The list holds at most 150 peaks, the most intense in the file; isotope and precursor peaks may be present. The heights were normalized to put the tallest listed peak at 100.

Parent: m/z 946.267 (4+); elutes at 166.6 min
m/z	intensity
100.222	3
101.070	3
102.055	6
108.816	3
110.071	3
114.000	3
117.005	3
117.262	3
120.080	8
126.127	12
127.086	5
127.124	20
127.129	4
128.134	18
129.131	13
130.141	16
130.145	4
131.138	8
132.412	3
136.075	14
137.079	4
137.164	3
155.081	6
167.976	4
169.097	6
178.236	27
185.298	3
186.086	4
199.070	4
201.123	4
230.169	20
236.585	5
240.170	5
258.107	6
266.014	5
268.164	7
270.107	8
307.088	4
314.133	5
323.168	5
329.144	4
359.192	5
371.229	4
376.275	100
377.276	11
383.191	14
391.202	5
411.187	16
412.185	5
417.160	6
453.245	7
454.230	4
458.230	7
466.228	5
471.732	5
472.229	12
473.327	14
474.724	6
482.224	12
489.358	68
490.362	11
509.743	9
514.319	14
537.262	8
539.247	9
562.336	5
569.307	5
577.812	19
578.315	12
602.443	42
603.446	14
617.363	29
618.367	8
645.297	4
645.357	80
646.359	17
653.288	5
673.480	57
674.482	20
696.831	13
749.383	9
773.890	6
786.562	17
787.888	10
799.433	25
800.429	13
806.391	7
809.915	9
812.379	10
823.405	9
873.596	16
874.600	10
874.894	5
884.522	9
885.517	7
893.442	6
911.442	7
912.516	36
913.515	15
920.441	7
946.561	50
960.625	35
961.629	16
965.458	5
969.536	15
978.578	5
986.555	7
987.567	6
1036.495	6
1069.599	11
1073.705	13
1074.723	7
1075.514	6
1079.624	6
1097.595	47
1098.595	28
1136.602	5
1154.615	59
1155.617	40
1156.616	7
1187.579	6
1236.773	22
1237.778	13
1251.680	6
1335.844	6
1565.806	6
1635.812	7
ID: (tmt)-LGGGMPGLGQGPPTDAPAVDTAEQVYISSLALLK(tmt)
How sure: confident, 99%
Elemental formula: C163[13C]8H279N39[15N]2O52S
Monoisotopic mass: 3781.0378 Da
Explained intensity: 72%
Protein: MPN domain-containing protein (PSMD14, A0ABI7Y6G0)
Residues: 7-40
Species: Felis catus
Precursor neutral mass: 3781.039 Da
Matched peaks:
ion	m/z
y1	376.28
b5	645.36
y2	489.36
b11	1154.62
y4	673.48
b10	1097.60
y3	602.44
b11 iso1	1155.62
b8	912.52
y7	960.63
a5	617.36
b10 iso1	1098.60
b7	799.43
y9	1236.77
reporter	127.12
y4 iso1	674.48
intact tag	230.17
reporter	128.13
b5 iso1	646.36
y5	786.56
y6	873.60
y7 iso1	961.63
internal PPTD	411.19
reporter	130.14
b8 iso1	913.52
b9	969.54
y3 iso1	603.45
b4	514.32
immonium Y	136.08
internal PAVD	383.19
reporter	129.13
b7 iso1	800.43
y9 iso1	1237.78
y8	1073.71
internal PPTDA	482.22
reporter	126.13
a10	1069.60
y2 iso1	490.36
y1 iso1	377.28
y6 iso1	874.60
a8	884.52
a5 iso1	618.37
reporter	131.14
b11 iso2	1156.62
internal PGLGQ	453.25
internal PGL	268.16
y10	1335.84
b12	1251.68
internal PG	155.08
internal DTAE	417.16
internal AP	169.10
immonium E	102.06
internal EQ	258.11
internal PTD	314.13
internal PG-CO	127.09
b11-H2O	1136.60
internal SSLA	359.19
internal AEQ	329.14
internal IS	201.12
immonium Y iso1	137.08
reporter	130.15
reporter	127.13
internal GQ	186.09
immonium Q	101.07

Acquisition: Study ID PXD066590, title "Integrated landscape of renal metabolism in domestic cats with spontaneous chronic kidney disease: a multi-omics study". The sample material stems from Felis catus. The sample: material: kidney cortex. Enzyme used for proteolysis: trypsin. Acquired on Orbitrap Fusion Lumos.